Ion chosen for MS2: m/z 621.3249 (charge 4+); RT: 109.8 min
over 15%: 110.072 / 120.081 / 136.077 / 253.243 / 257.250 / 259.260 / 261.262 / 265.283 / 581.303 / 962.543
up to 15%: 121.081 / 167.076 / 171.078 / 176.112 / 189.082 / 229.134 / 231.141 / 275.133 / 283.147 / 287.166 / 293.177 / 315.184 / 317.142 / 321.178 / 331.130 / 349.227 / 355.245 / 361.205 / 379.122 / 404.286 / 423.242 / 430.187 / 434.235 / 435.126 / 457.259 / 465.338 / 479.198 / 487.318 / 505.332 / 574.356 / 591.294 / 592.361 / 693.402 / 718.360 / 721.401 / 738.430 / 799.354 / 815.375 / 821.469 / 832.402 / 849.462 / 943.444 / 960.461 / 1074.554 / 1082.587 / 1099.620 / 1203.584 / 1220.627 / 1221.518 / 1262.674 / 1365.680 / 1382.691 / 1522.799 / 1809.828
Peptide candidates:
1. (tmtpro)-VTSEQLHYFIQNHFTSAR, probability 99%
Modified residues: a TMTpro tag on the N-terminus; Calculated mass: 2481.2725 Da; Error: -0.8 ppm; Matched intensity: 51%; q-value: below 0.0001; Protein match: Cytochrome b-c1 complex subunit 2, mitochondrial (LOC100750822, G3IGA2); Residues: 200-217
Fragment ions: 110.072: imm H | 120.081: imm F | 136.077: imm Y | 229.134: y2-NH3 | 404.286: b1 | 434.235: y4 | 487.318: b2-H2O | 505.332: b2 | 574.356: b3-H2O | 581.303: y5 | 592.361: b3 | 718.360: y6 | 721.401: b4 | 815.375: y7-NH3 | 821.469: a5 | 832.402: y7 | 849.462: b5 | 943.444: y8-NH3 | 960.461: y8 | 962.543: b6 | 1082.587: b7-NH3 | 1099.620: b7 | 1203.584: y10-NH3 | 1220.627: y10 | 1262.674: b8 | 1365.680: y11-H2O | 1522.799: b10

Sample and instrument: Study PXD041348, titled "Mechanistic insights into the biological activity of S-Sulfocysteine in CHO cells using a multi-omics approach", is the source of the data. The material is from Cricetulus griseus. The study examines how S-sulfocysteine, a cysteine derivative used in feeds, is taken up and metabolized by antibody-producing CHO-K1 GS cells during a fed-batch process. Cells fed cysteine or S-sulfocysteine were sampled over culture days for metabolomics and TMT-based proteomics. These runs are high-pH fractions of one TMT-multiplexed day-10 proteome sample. Recorded for this sample: run type: fraction series; strain: CHO-K1 GS; material: cells; extract: tryptic peptides, high pH reversed-phase fraction; fraction: fraction 4. The protease here was trypsin. Which instrument? timsTOF Pro.